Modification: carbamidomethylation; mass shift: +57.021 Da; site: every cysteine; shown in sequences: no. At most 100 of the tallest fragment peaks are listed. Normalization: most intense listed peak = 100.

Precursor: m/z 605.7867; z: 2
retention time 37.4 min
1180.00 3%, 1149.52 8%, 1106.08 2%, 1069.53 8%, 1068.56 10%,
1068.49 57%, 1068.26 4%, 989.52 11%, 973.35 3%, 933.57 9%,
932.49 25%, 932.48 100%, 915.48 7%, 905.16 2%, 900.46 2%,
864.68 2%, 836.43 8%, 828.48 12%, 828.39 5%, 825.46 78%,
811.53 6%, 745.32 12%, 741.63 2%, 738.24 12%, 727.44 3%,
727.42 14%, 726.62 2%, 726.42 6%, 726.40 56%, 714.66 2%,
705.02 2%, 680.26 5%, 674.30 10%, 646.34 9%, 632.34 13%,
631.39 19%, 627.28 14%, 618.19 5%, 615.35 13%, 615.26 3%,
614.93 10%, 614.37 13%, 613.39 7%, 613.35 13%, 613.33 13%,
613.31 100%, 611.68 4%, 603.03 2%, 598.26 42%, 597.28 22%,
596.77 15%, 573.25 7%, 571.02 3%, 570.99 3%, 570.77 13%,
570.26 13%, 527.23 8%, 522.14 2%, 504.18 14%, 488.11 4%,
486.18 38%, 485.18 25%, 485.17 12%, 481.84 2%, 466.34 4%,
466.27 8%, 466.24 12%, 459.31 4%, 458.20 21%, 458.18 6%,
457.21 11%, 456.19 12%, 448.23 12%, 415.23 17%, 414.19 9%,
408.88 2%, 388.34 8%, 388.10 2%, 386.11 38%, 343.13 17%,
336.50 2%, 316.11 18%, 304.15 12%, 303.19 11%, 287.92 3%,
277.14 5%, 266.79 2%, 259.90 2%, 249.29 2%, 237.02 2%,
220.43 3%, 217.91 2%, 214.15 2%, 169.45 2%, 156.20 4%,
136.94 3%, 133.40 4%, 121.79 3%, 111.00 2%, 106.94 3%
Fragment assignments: b3 = 386.11, y3-H2O = 448.23, internal Y[Phospho]VL = 456.19, y3 = 466.24, b4 = 485.18, internal AY[Phospho]VL = 527.23, y8++ = 570.26, y8++ isotope = 570.77, precursor-H2O++ = 596.77, precursor-NH3++ = 597.28, b5 = 598.26, y4 = 613.31, y5 = 726.40, b6 = 745.32, y6 = 825.46, y7 = 1068.49
Leading candidate: AAY[Phospho]VLFYQR
Match probability: 99%
Modifications: phosphorylation on Y3
Elemental formula: C55H80N13O16P
Mass error: +0.4 ppm
Share of listed intensity explained: 42%
Cleavages seen: 6 of 8
Order taken from the database: Y7-R9

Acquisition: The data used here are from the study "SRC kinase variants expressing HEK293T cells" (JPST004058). Sample from Homo sapiens. Recorded for this sample: strain: HEK293T; material: cell lysate; extract: TiO2 phosphopeptide enrichment. Digestion protease: trypsin.